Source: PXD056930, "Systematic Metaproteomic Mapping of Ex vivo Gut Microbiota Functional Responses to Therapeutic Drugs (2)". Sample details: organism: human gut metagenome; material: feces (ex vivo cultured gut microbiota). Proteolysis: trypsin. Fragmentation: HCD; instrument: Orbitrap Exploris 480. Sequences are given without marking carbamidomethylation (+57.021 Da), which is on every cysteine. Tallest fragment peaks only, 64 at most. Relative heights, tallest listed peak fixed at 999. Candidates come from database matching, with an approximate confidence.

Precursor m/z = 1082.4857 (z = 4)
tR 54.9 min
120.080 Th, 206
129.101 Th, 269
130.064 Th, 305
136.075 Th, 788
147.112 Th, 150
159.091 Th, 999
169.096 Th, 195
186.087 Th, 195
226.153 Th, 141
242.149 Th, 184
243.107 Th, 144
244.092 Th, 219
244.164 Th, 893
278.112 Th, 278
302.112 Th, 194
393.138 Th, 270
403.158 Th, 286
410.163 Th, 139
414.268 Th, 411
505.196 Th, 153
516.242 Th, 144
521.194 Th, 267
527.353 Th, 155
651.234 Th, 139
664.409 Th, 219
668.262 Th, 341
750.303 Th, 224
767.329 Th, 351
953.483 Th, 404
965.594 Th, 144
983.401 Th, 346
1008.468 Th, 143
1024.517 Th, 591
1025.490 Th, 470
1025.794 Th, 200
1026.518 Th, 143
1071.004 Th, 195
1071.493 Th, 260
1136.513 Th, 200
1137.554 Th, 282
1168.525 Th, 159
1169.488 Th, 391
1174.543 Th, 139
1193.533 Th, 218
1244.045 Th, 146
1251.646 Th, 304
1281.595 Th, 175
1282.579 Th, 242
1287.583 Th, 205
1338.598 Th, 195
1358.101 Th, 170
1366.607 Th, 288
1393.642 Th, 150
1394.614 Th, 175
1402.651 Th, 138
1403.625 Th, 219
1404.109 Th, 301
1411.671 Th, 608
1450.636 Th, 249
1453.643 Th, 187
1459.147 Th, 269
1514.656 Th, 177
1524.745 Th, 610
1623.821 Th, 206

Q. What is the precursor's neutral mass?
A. In daltons, 4325.914, from (m/z − 1.00728) × 4.

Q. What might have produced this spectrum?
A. YNDQFVTDWLQGGAGTSTNMNCNEVLCNLACEHLGLPK (prob. 0.99)

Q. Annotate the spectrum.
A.
y1	147.112
y2	244.164
y4	414.268
y5	527.353
y6	664.409
y8	953.483
y9	1024.517
y11	1251.646
y12	1411.671
y13	1524.745
y14	1623.821
y18^2+	1071.004
y19^2+	1136.513
y20^2+	1193.533
y21^2+	1244.045
y22^2+	1287.583
y24^2+	1366.607
y27^2+	1459.147
b2	278.112
b3	393.138
b4	521.194
b5	668.262
b6	767.329
b8	983.401
b9	1169.488
y1-H2O	129.101
y2-H2O	226.153
y24-NH3^2+	1358.101
y28-NH3^2+	1514.656
b5-NH3	651.234
b6-NH3	750.303
internal-QG	186.087
internal-LQ	242.149
internal-QGG	243.107
internal-DQ	244.092
internal-DW	302.112
internal-TDW	403.158
internal-TDWL	516.242
imm F	120.080
imm Y	136.075
imm W	159.091